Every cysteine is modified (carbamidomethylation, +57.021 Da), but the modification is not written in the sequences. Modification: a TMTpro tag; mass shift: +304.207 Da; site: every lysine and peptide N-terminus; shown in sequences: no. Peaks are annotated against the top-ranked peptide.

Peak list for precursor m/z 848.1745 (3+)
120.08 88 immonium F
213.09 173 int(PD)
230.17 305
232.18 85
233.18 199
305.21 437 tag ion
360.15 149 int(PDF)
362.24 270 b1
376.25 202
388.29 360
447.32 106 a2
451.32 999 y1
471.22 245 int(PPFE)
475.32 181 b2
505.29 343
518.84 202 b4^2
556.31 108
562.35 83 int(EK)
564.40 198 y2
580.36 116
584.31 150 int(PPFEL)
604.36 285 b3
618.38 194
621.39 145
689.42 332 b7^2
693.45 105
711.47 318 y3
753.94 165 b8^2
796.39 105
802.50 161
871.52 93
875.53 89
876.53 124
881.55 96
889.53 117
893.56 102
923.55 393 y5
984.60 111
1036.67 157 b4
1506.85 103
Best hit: GIEKPPFELPDFIK [firm]
Modified residues: only the fixed ones
Molecular formula: C103[13C]21H195N19[15N]6O30
Bonds covered: 10 of 13
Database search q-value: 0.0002
Protein's organism: Rattus norvegicus

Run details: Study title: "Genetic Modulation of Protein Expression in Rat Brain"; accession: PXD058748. Sample: Rattus norvegicus. The sample: material: whole brain. Cleavage enzyme: trypsin. Fragmentation: HCD; instrument: Orbitrap Fusion.